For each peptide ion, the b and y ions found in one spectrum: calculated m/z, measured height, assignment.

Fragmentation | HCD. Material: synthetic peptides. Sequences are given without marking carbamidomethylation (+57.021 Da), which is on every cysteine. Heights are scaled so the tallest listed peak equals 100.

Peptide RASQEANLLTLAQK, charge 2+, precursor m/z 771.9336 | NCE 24
<pre>
147.113 64 y1
228.146 3 b2
275.171 82 y2
346.208 92 y3
379.183 4 b7^2
435.725 28 b8^2
443.236 3 b4
459.293 44 y4
492.267 31 b9^2
542.791 76 b10^2
560.340 58 y5
572.279 17 b5
599.333 16 b11^2
634.852 48 b12^2
643.316 9 b6
673.424 21 y6
698.881 10 b13^2
757.359 22 b7
786.508 10 y7
870.443 37 b8
900.551 5 y8
971.588 11 y9
983.527 75 b9
1084.575 59 b10
1197.659 78 b11
1228.690 4 y11
1268.696 100 b12
1315.722 3 y12
1386.759 6 y13
1396.754 55 b13
</pre>

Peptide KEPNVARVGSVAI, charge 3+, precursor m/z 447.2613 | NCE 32
<pre>
132.102 100 y1
203.139 35 y2
258.145 14 b2
355.198 1 b3
398.227 2 b7^2
447.761 1 b8^2
469.241 3 b4
476.272 12 b9^2
519.788 48 b10^2
568.309 2 b5
569.322 43 b11^2
604.841 24 b12^2
639.346 1 b6
701.430 1 y7
795.447 1 b7
951.537 31 b9
1038.569 3 b10
1137.637 1 b11
</pre>

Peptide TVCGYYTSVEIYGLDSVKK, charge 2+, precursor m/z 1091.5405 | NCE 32
<pre>
147.113 26 y1
201.123 32 b2
275.208 29 y2
418.175 23 b4
461.308 50 y4
576.335 53 y5
581.239 25 b5
746.441 77 y7
909.504 89 y8
1022.588 31 y9
1151.631 80 y10
1337.731 96 y12
1438.779 100 y13
1601.842 92 y14
</pre>

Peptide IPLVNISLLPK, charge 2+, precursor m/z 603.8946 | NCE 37
<pre>
147.113 13 y1
211.144 62 b2
244.166 100 y2
324.228 9 b3
357.250 16 y3
423.297 4 b4
470.334 4 y4
537.340 13 b5
547.353 21 y10^2
557.366 12 y5
650.424 3 b6
670.450 9 y6
737.456 11 b7
784.493 25 y7
850.540 7 b8
883.561 45 y8
996.645 24 y9
1093.698 9 y10
</pre>

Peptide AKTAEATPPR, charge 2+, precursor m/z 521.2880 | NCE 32
<pre>
175.119 27 y1
200.139 57 b2
301.187 32 b3
369.224 26 y3
541.309 32 y5
670.352 21 y6
741.389 50 y7
842.437 100 y8
</pre>

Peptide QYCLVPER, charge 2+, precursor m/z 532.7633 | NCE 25
<pre>
175.119 7 y1
292.129 12 b2
304.162 2 y2
387.202 9 y6^2
401.214 100 y3
452.160 5 b3
468.734 2 y7^2
500.283 35 y4
565.244 3 b4
613.367 31 y5
664.312 3 b5
773.397 44 y6
936.461 5 y7
</pre>

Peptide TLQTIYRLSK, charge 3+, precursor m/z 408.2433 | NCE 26
<pre>
147.113 36 y1
215.139 35 b2
234.145 7 y2
333.700 6 y5^2
343.198 5 b3
390.242 13 y6^2
440.766 41 y7^2
503.330 5 y4
504.795 100 y8^2
561.338 33 y9^2
666.393 22 y5
779.477 16 y6
880.525 15 y7
</pre>

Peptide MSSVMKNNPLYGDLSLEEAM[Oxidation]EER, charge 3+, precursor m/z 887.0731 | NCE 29
<pre>
175.119 23 y1
219.080 24 b2
304.162 22 y2
306.112 8 b3
326.142 4 y5^2
405.180 14 b4
433.204 16 y3
446.704 16 b8^2
495.231 29 b9^2
511.727 4 y8^2
536.221 10 b5
551.773 21 b10^2
580.240 19 y4
611.785 3 y10^2
633.305 17 b11^2
651.277 42 y5
661.815 4 b12^2
664.316 4 b6
719.329 29 b13^2
775.871 4 b14^2
778.359 6 b7
780.319 59 y6
819.387 7 b15^2
892.402 69 b8
909.362 100 y7
1022.446 62 y8
1062.499 6 y18^2
1102.538 36 b10
1109.478 99 y9
1128.020 5 y19^2
1222.562 16 y10
1264.586 4 y22^2
1265.602 18 b11
1337.589 11 y11
1394.610 46 y12
1437.650 10 b13
1550.734 4 b14
1557.674 23 y13
</pre>